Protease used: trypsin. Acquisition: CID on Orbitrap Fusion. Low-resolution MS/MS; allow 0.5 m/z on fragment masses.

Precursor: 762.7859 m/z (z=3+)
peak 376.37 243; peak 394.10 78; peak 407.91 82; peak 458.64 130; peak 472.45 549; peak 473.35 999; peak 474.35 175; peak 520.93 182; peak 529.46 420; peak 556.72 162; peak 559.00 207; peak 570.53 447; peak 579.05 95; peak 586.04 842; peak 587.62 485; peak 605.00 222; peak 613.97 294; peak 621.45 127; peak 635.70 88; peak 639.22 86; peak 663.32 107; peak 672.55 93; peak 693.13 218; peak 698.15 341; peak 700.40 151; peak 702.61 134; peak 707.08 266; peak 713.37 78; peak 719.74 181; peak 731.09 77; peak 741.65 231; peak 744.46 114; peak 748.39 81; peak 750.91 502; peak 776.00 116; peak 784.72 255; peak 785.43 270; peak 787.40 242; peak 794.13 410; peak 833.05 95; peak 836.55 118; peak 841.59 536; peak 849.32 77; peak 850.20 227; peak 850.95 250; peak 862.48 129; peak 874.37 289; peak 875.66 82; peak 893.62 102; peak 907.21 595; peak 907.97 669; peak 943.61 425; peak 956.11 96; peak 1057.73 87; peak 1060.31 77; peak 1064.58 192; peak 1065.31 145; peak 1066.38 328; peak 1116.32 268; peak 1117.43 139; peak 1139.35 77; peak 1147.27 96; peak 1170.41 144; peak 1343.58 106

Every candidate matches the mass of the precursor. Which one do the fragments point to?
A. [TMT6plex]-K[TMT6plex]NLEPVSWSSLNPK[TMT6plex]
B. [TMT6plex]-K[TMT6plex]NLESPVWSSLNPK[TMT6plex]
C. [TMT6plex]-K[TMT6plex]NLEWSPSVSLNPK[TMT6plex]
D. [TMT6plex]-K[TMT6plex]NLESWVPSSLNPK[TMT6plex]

Answer: A
Counting the matched b and y ions gives 24 for A, 20 for B, 17 for C and 18 for D.

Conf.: 99%
Fragment annotation:
- 473.35: y2
- 907.97: b12(2+)
- 472.45: b4(2+)
- 841.59: b11-H2O(2+) or y13-H2O(2+)
- 750.91: b9(2+)
- 587.62: y3 or b1
- 570.53: b6(2+)
- 943.61: b4
- 794.13: b10(2+)
- 698.15: b8-H2O(2+)
- 613.97: b7(2+)
- 874.37: y6
- 707.08: b8(2+)
- 850.95: y13(2+) or b11(2+)
- 376.37: y1
- 787.40: y5
- 741.65: b9-H2O(2+)
- 605.00: b7-H2O(2+)
- 520.93: b5(2+)
- 474.35: y2 M+1
- 700.40: y4
- 1343.58: y10
- 956.11: b13(2+)
- 672.55: y10(2+)
- 407.91: b3(2+)
- 394.10: y5(2+)